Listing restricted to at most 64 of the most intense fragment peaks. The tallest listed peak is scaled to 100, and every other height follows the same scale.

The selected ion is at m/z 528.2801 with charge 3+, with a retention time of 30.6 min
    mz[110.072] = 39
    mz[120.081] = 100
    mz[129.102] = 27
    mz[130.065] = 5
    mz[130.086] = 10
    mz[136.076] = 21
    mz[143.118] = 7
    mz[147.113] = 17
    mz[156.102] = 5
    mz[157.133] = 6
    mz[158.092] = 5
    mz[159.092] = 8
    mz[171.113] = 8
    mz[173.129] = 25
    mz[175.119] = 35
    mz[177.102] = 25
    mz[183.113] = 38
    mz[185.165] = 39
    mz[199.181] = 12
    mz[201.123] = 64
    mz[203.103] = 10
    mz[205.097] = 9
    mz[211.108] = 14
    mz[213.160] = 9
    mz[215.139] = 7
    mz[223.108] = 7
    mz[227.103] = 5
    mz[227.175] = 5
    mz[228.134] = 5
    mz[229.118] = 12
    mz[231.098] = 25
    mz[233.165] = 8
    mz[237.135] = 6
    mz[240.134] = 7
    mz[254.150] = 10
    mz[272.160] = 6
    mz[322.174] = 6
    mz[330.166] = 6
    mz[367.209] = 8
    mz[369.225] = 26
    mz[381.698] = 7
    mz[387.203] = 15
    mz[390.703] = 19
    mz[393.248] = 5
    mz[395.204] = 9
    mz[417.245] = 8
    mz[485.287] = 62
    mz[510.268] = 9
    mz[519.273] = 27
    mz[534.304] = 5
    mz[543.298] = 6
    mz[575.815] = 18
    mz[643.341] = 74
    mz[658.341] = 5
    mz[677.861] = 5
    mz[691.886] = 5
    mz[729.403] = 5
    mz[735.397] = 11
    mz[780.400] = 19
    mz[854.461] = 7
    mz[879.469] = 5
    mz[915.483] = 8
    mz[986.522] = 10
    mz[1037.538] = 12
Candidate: EVGFIGTVHPELER (99%)
Modifications: none | Chemical formula: C71H111N19O22 | Calculated mass: 1581.8151 Da | Precursor error: +2.1 ppm | Bond coverage: 8 of 13 | Species: Aliivibrio salmonicida | Observed mass: 1581.818 Da | Order taken from the database: E1-V2, G3-F4, I5-T7, L12-E13
Fragment annotation: 120.081 = imm(F) | 643.341 = y5 | 201.123 = a2 | 110.072 = imm(H) | 175.119 = y1 | 519.273 = b10^2+ | 177.102 = int. GF-28 | 390.703 = y6^2+ | 780.400 = y6 | 575.815 = y10^2+ | 211.108 = b2-18 | 1037.538 = b10 | 229.118 = b2 | 254.150 = int. IGT-18 | 395.204 = int. GTVH | 205.097 = int. GF | 510.268 = b10-18^2+ | 417.245 = y3 | 171.113 = int. IG | 143.118 = int. IG-28 | 381.698 = y6-18^2+ | 272.160 = int. IGT | 322.174 = y5^2+ | 237.135 = int. VH | 879.469 = y7 | 158.092 = y1-17 | 677.861 = y12^2+ | 227.103 = int. PE

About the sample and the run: Origin (species): Aliivibrio salmonicida LFI1238. The sample: strain: LFI1238; medium: minimal medium with 1% beta-chitin as sole carbon source; time: mid-exponential phase. Protein cleavage by trypsin. Run on Q Exactive, fragmented with HCD.